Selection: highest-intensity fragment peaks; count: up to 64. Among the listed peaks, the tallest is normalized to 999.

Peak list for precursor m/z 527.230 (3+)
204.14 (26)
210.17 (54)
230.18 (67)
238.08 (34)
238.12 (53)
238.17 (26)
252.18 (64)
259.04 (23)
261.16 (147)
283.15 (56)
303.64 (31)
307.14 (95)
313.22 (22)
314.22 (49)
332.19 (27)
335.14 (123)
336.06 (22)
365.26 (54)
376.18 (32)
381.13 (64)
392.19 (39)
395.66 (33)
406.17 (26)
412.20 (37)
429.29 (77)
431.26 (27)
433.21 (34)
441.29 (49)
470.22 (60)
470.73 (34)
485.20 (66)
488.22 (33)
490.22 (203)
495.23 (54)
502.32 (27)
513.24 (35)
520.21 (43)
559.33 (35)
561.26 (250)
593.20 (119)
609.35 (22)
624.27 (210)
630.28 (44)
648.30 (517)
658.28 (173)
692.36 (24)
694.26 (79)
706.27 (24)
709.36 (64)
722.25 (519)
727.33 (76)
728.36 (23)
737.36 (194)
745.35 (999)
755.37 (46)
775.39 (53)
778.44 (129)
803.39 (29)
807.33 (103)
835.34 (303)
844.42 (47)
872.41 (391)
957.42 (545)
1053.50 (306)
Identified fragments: 204.14 is y2 | 261.16 is y3 | 283.15 is b3-H3PO4 | 376.18 is y4 | 381.13 is b3 | 433.21 is y5 | 485.20 is internal PSAGGD | 490.22 is y6 | 495.23 is b5-H3PO4 | 561.26 is y7 | 624.27 is b6-H3PO4 | 630.28 is y8-H2O | 648.30 is y8 | 694.26 is a6 | 722.25 is b6 | 727.33 is y9-H2O | 737.36 is b7-H3PO4 | 745.35 is y9 | 807.33 is a7 | 835.34 is b7
What it could be: {"GRS[Phospho]PDELPSAGGDGGK": "99%"}
Modifications: phosphorylation on S3
Monoisotopic mass: 1578.6675 Da
Bond coverage: 10 of 15
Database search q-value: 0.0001
Organism: Homo sapiens
Neutral mass: 1578.668 Da
Residues whose order the peaks leave open: G1-S3, P4-E6, G15-K16

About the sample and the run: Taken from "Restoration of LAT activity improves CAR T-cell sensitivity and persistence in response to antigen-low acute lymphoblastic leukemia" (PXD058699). The sample originates from Homo sapiens. Enzyme: trypsin. Instrument used: Q Exactive HF-X. Fragment m/z values are singly charged equivalents where a charge could be assigned, and as recorded otherwise.